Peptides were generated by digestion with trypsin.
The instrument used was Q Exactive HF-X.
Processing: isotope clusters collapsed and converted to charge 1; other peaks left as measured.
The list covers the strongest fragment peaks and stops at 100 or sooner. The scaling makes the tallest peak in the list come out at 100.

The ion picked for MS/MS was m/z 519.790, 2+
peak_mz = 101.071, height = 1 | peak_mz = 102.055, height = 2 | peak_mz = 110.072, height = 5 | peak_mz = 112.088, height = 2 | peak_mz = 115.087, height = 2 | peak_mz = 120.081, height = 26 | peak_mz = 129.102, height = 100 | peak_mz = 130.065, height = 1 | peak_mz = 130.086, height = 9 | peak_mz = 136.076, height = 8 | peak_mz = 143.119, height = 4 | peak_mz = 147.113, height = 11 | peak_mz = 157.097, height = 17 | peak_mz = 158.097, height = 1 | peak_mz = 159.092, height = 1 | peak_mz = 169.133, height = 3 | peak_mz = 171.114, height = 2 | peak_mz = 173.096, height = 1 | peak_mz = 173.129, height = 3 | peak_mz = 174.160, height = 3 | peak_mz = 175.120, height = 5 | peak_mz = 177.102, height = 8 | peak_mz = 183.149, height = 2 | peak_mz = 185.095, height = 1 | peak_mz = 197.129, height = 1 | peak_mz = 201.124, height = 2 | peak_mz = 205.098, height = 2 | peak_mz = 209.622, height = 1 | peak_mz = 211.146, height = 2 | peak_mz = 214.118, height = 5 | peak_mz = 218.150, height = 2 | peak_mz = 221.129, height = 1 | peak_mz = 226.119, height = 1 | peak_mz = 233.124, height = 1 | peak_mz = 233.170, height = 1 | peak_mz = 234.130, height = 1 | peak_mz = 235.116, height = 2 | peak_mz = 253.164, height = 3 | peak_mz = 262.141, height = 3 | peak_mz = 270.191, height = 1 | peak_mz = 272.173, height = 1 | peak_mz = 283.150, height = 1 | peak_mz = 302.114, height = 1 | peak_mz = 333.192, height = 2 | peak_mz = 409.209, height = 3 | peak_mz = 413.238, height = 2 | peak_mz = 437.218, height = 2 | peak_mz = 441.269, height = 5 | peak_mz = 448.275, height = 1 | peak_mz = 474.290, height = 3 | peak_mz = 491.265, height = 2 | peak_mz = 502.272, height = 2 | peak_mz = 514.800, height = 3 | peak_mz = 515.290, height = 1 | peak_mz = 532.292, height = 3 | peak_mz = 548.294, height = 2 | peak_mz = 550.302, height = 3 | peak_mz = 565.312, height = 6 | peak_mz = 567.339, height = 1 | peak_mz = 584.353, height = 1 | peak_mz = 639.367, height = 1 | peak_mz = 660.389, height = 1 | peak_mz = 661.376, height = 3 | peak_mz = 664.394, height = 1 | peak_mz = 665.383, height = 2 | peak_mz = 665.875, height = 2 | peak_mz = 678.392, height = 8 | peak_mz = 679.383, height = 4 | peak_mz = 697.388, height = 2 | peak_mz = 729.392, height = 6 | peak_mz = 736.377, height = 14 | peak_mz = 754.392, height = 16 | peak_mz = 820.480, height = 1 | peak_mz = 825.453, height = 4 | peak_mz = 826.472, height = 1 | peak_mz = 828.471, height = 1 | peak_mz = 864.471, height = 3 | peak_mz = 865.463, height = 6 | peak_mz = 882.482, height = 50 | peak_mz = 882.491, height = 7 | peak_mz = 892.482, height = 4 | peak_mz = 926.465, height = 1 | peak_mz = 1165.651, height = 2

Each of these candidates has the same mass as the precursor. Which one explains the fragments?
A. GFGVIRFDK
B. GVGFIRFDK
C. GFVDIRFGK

B fits best. Matches among the b and y ions: 7 for A, 11 for B and 3 for C.

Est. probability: 99%
Fragment matches: imm R-NH3 112.088 | imm F 120.081 | a2 129.102 | y1-NH3 130.086 | y1 147.113 | b2 157.097 | int(GF-CO) 177.102 | int(GF) 205.098 | b3 214.118 | y2 262.141 | int(IR) 270.191 | y3 409.209 | y6++ 413.238 | int(IRFD) 532.292 | y4 565.312 | y5-H2O 660.389 | y5-NH3 661.376 | y5 678.392 | y6 825.453 | y7-H2O 864.471 | y7-NH3 865.463 | y7 882.482 | b8 892.482